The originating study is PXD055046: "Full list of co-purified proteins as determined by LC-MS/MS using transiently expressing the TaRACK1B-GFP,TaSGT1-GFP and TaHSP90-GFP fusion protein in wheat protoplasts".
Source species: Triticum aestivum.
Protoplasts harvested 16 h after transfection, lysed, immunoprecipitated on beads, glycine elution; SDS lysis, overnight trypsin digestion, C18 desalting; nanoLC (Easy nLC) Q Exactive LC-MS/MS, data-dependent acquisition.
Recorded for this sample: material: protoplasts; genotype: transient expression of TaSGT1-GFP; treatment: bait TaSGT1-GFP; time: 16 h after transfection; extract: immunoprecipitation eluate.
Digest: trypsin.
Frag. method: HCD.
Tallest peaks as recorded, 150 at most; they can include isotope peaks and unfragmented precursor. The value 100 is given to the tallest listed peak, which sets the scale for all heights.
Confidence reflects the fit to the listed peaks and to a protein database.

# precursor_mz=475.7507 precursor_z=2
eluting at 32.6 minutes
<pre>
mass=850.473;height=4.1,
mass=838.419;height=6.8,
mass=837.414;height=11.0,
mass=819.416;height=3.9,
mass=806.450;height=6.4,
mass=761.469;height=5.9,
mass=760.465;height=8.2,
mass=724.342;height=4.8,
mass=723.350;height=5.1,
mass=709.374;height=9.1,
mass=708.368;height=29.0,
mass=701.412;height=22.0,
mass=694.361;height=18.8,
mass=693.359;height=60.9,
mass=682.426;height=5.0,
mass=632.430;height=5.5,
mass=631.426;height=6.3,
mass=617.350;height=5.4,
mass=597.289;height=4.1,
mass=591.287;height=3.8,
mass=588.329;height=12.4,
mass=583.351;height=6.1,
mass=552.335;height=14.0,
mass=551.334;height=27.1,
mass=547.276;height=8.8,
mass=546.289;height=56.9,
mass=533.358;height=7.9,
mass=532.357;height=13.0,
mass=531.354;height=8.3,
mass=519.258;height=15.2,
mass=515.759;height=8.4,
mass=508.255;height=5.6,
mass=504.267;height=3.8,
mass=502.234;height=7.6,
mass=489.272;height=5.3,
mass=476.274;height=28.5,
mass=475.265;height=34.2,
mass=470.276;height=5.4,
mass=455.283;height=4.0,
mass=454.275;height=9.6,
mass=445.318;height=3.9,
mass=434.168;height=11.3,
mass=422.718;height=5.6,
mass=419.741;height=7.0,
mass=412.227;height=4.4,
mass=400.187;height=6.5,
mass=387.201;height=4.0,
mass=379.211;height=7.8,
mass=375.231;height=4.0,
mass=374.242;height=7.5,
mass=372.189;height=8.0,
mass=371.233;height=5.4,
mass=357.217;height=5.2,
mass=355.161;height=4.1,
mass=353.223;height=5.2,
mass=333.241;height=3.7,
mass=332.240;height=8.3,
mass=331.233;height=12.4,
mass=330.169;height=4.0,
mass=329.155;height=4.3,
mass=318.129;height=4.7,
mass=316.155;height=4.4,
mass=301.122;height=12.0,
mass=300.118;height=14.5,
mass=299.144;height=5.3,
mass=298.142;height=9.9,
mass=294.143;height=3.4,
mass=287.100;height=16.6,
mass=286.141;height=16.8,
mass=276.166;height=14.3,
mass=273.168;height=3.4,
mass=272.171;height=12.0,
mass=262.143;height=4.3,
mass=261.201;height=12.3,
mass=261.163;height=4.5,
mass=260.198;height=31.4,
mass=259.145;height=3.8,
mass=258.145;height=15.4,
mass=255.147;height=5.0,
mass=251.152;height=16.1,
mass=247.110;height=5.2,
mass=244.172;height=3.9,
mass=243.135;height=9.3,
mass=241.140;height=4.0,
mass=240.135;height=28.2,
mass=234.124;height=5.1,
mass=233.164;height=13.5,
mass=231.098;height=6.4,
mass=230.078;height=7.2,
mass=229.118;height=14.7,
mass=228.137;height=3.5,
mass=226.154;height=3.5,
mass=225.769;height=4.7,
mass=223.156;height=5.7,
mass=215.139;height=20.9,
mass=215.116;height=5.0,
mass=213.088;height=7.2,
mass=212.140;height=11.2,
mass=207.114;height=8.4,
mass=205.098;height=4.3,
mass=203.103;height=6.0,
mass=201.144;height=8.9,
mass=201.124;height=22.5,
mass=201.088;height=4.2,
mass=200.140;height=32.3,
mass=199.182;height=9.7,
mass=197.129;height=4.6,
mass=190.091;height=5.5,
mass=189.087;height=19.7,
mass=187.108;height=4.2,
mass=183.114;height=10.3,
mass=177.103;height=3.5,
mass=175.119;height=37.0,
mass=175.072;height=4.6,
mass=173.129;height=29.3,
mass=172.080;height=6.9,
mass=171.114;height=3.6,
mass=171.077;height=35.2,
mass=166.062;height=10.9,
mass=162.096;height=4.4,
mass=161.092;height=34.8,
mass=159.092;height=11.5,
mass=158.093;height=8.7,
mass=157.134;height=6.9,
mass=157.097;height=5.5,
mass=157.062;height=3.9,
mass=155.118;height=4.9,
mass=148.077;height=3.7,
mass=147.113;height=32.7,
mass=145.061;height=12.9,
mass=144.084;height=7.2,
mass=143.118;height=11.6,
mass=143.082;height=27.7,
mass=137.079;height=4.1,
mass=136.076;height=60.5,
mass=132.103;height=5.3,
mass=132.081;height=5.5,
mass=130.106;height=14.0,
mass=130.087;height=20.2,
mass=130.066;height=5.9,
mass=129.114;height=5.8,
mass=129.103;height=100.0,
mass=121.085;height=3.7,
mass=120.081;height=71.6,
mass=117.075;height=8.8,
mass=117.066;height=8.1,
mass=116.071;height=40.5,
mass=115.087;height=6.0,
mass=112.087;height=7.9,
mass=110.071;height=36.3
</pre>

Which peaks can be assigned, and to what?
147.113 [y1]; 260.198 [y2]; 374.242 [y3]; 489.272 [y4]; 546.289 [y5]; 693.359 [y6]; 806.450 [y7]; 145.061 [b2]; 258.145 [b3]; 129.103 [y1-H2O]; 130.087 [y1-NH3]; 357.217 [y3-NH3]; 240.135 [b3-H2O]; 387.201 [b4-H2O]; 117.066 [a2]; 287.100 [int. GDN]; 400.187 [int. GDNI]; 434.168 [int. FGDN]; 120.081 [F immonium]; 121.085 [F immonium isotope]; 241.140 [b3-H2O isotope]; 261.201 [y2 isotope]; 694.361 [y6 isotope]

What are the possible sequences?
GSLFGDNIK (firm, 99%)

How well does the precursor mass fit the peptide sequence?
From the calculated m/z, 475.7507, an error of -0.1 ppm follows.

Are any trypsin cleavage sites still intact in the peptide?
None present.

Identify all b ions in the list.
b2 and b3.

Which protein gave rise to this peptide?
Glutathione peroxidase (CFC21_088681, A0A9R1LBY0), residues 123 to 131; it is shared, with other genes numbering 2.